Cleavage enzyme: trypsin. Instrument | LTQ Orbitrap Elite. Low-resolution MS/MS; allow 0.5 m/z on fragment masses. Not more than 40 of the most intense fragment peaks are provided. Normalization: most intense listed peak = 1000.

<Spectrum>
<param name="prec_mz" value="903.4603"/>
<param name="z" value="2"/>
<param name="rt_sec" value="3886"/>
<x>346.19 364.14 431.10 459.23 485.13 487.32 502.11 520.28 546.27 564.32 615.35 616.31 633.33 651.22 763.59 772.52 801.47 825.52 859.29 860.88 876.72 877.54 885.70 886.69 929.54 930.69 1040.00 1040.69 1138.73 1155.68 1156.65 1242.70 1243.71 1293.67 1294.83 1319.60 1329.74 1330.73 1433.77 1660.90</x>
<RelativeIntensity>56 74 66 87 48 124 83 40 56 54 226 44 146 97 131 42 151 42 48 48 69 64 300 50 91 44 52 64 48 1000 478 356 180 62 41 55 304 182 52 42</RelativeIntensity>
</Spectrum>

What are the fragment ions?
ion	m/z
b3-H2O	346.19
b3	364.14
b4-H2O	459.23
y4	487.32
b5-H2O	546.27
b5	564.32
y5	615.35
y5+i	616.31
b6-H2O	633.33
b6	651.22
y13-H2O²⁺	763.59
y13²⁺	772.52
y6	801.47
b8-H2O	859.29
y7	929.54
y7+i	930.69
y8-H2O	1040.69
y9-NH3	1138.73
y9	1155.68
y9+i	1156.65
y10	1242.70
y10+i	1243.71
b11	1319.60
y11	1329.74
y11+i	1330.73
b12	1433.77

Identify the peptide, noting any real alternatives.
{"FDTLSSPEQWQNLLK": 0.99}

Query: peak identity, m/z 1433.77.
m/z 1433.77 corresponds to b12, i.e. the first 12 residues (FDTLSSPEQWQN), charge 1+.

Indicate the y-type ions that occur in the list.
y4, y5, y6, y7, y9, y10, y11 and y13.

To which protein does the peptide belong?
Uncharacterized protein (Tb06.2N9.90, Q585A0), residues 330 to 344.